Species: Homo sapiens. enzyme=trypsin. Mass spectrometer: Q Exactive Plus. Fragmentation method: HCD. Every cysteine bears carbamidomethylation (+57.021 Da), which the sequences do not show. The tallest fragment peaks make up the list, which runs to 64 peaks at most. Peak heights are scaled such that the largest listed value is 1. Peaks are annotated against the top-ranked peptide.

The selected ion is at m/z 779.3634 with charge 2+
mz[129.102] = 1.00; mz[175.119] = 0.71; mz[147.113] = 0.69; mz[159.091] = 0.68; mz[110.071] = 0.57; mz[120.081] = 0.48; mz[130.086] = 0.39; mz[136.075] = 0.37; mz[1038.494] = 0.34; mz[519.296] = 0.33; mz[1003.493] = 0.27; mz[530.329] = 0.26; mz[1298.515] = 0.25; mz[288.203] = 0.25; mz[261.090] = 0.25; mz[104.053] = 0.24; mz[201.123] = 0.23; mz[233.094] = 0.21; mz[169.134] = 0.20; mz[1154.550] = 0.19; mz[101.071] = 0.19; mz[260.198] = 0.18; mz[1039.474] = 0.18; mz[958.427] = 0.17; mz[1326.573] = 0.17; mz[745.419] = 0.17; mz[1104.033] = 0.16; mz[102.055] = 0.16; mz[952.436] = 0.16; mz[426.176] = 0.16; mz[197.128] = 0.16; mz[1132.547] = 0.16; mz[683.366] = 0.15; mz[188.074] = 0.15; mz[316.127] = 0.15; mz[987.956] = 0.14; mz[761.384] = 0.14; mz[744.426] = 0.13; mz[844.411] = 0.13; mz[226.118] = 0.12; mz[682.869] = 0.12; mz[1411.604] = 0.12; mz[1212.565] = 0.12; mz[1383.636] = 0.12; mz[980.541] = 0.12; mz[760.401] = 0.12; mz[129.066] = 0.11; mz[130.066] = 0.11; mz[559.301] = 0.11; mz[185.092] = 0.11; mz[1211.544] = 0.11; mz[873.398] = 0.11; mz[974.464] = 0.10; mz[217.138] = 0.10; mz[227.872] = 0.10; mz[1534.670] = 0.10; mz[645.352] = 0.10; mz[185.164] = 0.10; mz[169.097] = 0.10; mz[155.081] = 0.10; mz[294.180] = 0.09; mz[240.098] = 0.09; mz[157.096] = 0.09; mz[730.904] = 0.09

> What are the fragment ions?
m/z 147.113: y1
m/z 260.198: y2
m/z 745.419: y6
m/z 1003.493: y8
m/z 1132.547: y9
m/z 240.098: b2
m/z 426.176: b3
m/z 1298.515: b10
m/z 1411.604: b11
m/z 129.102: y1-H2O
m/z 130.086: y1-NH3
m/z 101.071: immonium Q
m/z 102.055: immonium E
m/z 159.091: immonium W

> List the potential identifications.
(-17.03)-QQWEEEEREALK [99%]

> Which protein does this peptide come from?
Coiled-coil domain-containing protein 174 (CCDC174, Q6PII3), residues 216 to 227.

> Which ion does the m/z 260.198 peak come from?
The peak at m/z 260.198 is assigned to y2, which represents the last 2 residues (LK), charge 1+.

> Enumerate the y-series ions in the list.
y1, y2, y6, y8 and y9.